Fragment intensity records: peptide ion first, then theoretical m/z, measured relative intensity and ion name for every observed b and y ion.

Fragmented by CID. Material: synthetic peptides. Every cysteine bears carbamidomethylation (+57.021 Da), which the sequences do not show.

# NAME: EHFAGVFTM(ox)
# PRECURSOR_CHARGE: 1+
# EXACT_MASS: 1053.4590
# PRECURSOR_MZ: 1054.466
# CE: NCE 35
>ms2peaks
* 414.169=156 <y3>
* 414.177=156 <b3>
* 485.214=61 <b4>
* 513.238=29 <y4>
* 542.236=83 <b5>
* 570.259=102 <y5>
* 641.296=999 <y6>
* 641.304=999 <b6>
* 788.365=982 <y7>
* 788.373=982 <b7>
* 889.420=573 <b8>
* 925.424=61 <y8>

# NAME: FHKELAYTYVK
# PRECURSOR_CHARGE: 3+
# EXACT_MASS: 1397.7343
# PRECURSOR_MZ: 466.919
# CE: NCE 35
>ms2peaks
* 143.071=3 <b2++>
* 147.113=60 <y1>
* 205.126=2 <y3++>
* 207.118=60 <b3++>
* 246.181=78 <y2>
* 255.650=35 <y4++>
* 271.640=29 <b4++>
* 285.135=424 <b2>
* 328.182=384 <b5++>
* 337.181=192 <y5++>
* 363.700=843 <b6++>
* 372.700=41 <y6++>
* 409.245=310 <y3>
* 413.230=73 <b3>
* 429.242=36 <y7++>
* 445.232=311 <b7++>
* 495.756=74 <b8++>
* 510.292=795 <y4>
* 542.272=129 <b4>
* 557.811=559 <y9++>
* 577.287=250 <b9++>
* 626.340=980 <y10++>
* 626.822=980 <b10++>
* 655.356=210 <b5>
* 673.356=999 <y5>
* 726.393=235 <b6>
* 744.393=318 <y6>
* 857.477=35 <y7>
* 889.457=52 <b7>
* 986.519=70 <y8>
* 990.504=15 <b8>
* 1114.614=1 <y9>
* 1153.568=15 <b9>

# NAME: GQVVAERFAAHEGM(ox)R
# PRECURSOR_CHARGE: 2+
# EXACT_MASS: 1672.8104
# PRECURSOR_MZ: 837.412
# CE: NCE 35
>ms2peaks
* 285.156=57 <b3>
* 322.154=5 <y2>
* 379.176=321 <y3>
* 384.224=25 <b4>
* 394.179=20 <y7++>
* 444.240=118 <b8++>
* 455.261=32 <b5>
* 467.714=71 <y8++>
* 508.218=30 <y4>
* 515.277=26 <b10++>
* 545.764=436 <y9++>
* 584.304=111 <b6>
* 610.285=41 <y10++>
* 645.277=122 <y5>
* 648.328=140 <b12++>
* 676.839=62 <b13++>
* 695.338=106 <y12++>
* 716.314=126 <y6>
* 740.405=246 <b7>
* 744.872=253 <y13++>
* 750.357=85 <b14++>
* 787.352=239 <y7>
* 808.902=79 <y14++>
* 887.473=59 <b8>
* 934.420=136 <y8>
* 958.510=111 <b9>
* 1029.548=173 <b10>
* 1090.521=42 <y9>
* 1166.607=140 <b11>
* 1219.564=21 <y10>
* 1290.601=5 <y11>
* 1295.649=999 <b12>
* 1352.671=41 <b13>
* 1488.738=4 <y13>
* 1499.706=186 <b14>

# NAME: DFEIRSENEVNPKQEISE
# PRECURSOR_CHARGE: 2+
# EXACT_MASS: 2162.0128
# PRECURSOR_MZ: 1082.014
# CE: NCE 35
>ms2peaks
* 348.177=3 <y3>
* 392.145=12 <b3>
* 477.219=4 <y4>
* 505.229=5 <b4>
* 560.749=3 <b9++>
* 605.278=33 <y5>
* 610.283=1 <b10++>
* 661.330=51 <b5>
* 667.305=3 <b11++>
* 708.336=2 <y12++>
* 715.831=16 <b12++>
* 733.373=52 <y6>
* 748.362=14 <b6>
* 751.852=4 <y13++>
* 779.878=12 <b13++>
* 829.903=36 <y14++>
* 830.425=454 <y7>
* 843.908=130 <b14++>
* 877.405=116 <b7>
* 886.445=186 <y15++>
* 908.429=206 <b15++>
* 944.468=147 <y8>
* 950.966=121 <y16++>
* 964.971=111 <b16++>
* 991.448=67 <b8>
* 1008.487=60 <b17++>
* 1024.500=423 <y17++>
* 1043.537=47 <y9>
* 1120.491=208 <b9>
* 1172.579=18 <y10>
* 1219.559=510 <b10>
* 1286.622=42 <y11>
* 1333.602=999 <b11>
* 1415.665=7 <y12>
* 1430.655=22 <b12>
* 1502.697=30 <y13>
* 1558.750=164 <b13>
* 1658.798=14 <y14>
* 1686.808=19 <b14>
* 1771.882=5 <y15>
* 1815.851=1 <b15>
* 1900.925=1 <y16>

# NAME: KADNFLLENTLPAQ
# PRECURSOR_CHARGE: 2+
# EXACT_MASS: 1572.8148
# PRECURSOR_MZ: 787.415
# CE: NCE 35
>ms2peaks
* 315.166=457 <y3>
* 428.250=34 <y4>
* 429.209=11 <b4>
* 466.248=1 <b8++>
* 523.269=3 <b9++>
* 529.298=10 <y5>
* 573.793=7 <b10++>
* 576.278=19 <b5>
* 630.335=20 <b11++>
* 643.341=53 <y6>
* 678.862=33 <b12++>
* 689.362=67 <b6>
* 714.380=120 <b13++>
* 772.384=48 <y7>
* 802.446=62 <b7>
* 885.468=41 <y8>
* 931.488=70 <b8>
* 998.552=33 <y9>
* 1045.531=31 <b9>
* 1145.620=6 <y10>
* 1146.579=42 <b10>
* 1259.663=999 <y11>
* 1356.716=2 <b12>
* 1374.690=6 <y12>
* 1427.753=153 <b13>
* 1445.727=1 <y13>

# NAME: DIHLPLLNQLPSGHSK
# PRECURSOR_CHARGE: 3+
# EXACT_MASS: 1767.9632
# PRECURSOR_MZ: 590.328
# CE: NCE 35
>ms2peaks
* 186.106=1 <y3++>
* 214.616=3 <y4++>
* 229.118=11 <b2>
* 234.145=15 <y2>
* 258.132=8 <y5++>
* 288.661=7 <b5++>
* 306.659=102 <y6++>
* 345.203=9 <b6++>
* 363.201=66 <y7++>
* 366.177=58 <b3>
* 371.204=6 <y3>
* 401.745=38 <b7++>
* 427.230=19 <y8++>
* 428.225=17 <y4>
* 458.766=123 <b8++>
* 479.261=83 <b4>
* 484.251=76 <y9++>
* 515.257=51 <y5>
* 522.795=461 <b9++>
* 540.793=35 <y10++>
* 576.314=93 <b5>
* 579.338=413 <b10++>
* 612.310=999 <y6>
* 645.862=208 <y12++>
* 671.380=19 <b12++>
* 689.398=83 <b6>
* 699.891=13 <b13++>
* 702.404=112 <y13++>
* 725.394=124 <y7>
* 768.420=45 <b14++>
* 770.933=112 <y14++>
* 802.482=129 <b7>
* 811.936=13 <b15++>
* 827.475=2 <y15++>
* 853.453=36 <y8>
* 916.525=36 <b8>
* 967.496=21 <y9>
* 1044.584=148 <b9>
* 1080.580=1 <y10>
* 1157.668=60 <b10>
* 1290.716=1 <y12>
* 1398.774=1 <b13>

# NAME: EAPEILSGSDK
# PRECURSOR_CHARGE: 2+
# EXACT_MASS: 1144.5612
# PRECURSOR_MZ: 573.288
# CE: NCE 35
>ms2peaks
* 201.087=16 <b2>
* 247.116=1 <y5++>
* 262.140=8 <y2>
* 298.140=1 <b3>
* 349.172=13 <y3>
* 360.200=1 <y7++>
* 406.193=100 <y4>
* 427.182=5 <b4>
* 473.248=999 <y9++>
* 493.225=282 <y5>
* 508.767=11 <y10++>
* 540.266=31 <b5>
* 606.309=283 <y6>
* 653.350=24 <b6>
* 719.393=64 <y7>
* 740.383=16 <b7>
* 797.404=6 <b8>
* 848.436=15 <y8>
* 884.436=3 <b9>
* 945.489=100 <y9>
* 999.463=5 <b10>
* 1016.526=1 <y10>

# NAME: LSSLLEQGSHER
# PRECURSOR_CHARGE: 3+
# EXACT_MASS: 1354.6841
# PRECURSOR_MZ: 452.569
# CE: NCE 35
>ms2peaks
* 175.119=28 <y1>
* 201.123=115 <b2>
* 221.114=2 <y3++>
* 288.155=12 <b3>
* 293.141=9 <y5++>
* 304.162=11 <y2>
* 357.170=26 <y6++>
* 401.239=42 <b4>
* 421.691=64 <y7++>
* 478.233=457 <y8++>
* 514.324=28 <b5>
* 526.772=9 <b10++>
* 528.253=7 <y4>
* 534.775=119 <y9++>
* 578.291=999 <y10++>
* 585.274=25 <y5>
* 591.293=24 <b11++>
* 621.807=466 <y11++>
* 643.366=6 <b6>
* 713.333=7 <y6>
* 771.425=6 <b7>
* 828.446=1 <b8>
* 842.375=3 <y7>
* 1068.543=1 <y9>

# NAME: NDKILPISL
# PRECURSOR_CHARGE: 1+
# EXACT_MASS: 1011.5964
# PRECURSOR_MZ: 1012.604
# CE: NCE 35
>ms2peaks
* 358.172=44 <b3>
* 429.271=118 <y4>
* 471.256=222 <b4>
* 542.355=258 <y5>
* 584.340=999 <b5>
* 655.439=29 <y6>
* 681.393=53 <b6>
* 783.534=140 <y7>
* 794.477=363 <b7>
* 881.509=284 <b8>
* 898.561=48 <y8>

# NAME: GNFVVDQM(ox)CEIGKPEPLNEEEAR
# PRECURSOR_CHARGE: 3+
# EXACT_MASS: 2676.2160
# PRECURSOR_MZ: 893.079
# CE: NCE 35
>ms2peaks
* 252.624=10 <y4++>
* 319.140=210 <b3>
* 374.167=63 <y6++>
* 375.199=41 <y3>
* 418.208=222 <b4>
* 430.709=7 <y7++>
* 479.235=165 <y8++>
* 504.241=72 <y4>
* 517.277=232 <b5>
* 592.283=665 <y10++>
* 632.304=140 <b6>
* 633.284=130 <y5>
* 656.331=420 <y11++>
* 684.841=999 <y12++>
* 741.383=306 <y13++>
* 747.327=228 <y6>
* 747.839=228 <b13++>
* 760.362=99 <b7>
* 796.366=41 <b14++>
* 805.905=211 <y14++>
* 860.411=76 <y7>
* 885.920=98 <y15++>
* 907.398=46 <b8>
* 909.413=22 <b16++>
* 957.464=591 <y8>
* 965.956=87 <b17++>
* 1023.467=662 <y17++>
* 1086.506=69 <y9>
* 1087.498=84 <b19++>
* 1152.020=47 <b20++>
* 1183.559=881 <y10>
* 1196.471=83 <b10>
* 1252.059=9 <b22++>
* 1309.555=348 <b11>
* 1310.604=145 <y22++>
* 1311.654=44 <y11>
* 1366.577=189 <b12>
* 1368.675=25 <y12>
* 1481.759=15 <y13>
* 1494.672=157 <b13>
* 1591.724=8 <b14>
* 1720.767=15 <b15>

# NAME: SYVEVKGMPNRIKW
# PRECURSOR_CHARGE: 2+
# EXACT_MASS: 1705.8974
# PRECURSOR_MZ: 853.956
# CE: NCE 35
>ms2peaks
* 251.103=20 <b2>
* 333.192=20 <y2>
* 350.171=39 <b3>
* 382.203=1 <b7++>
* 446.276=9 <y3>
* 472.760=4 <y7++>
* 479.214=92 <b4>
* 496.250=2 <b9++>
* 501.271=4 <y8++>
* 553.271=2 <b10++>
* 565.319=36 <y9++>
* 578.282=73 <b5>
* 602.377=9 <y4>
* 614.853=74 <y10++>
* 631.322=23 <b11++>
* 679.374=40 <y11++>
* 687.864=37 <b12++>
* 706.377=15 <b6>
* 716.420=15 <y5>
* 728.908=59 <y12++>
* 751.911=999 <b13++>
* 763.398=56 <b7>
* 810.440=33 <y13++>
* 813.473=325 <y6>
* 894.439=117 <b8>
* 944.513=76 <y7>
* 991.492=7 <b9>
* 1001.535=578 <y8>
* 1105.535=8 <b10>
* 1129.630=241 <y9>
* 1228.698=68 <y10>
* 1261.636=34 <b11>
* 1357.741=34 <y11>
* 1374.720=65 <b12>
* 1456.809=9 <y12>
* 1502.815=5 <b13>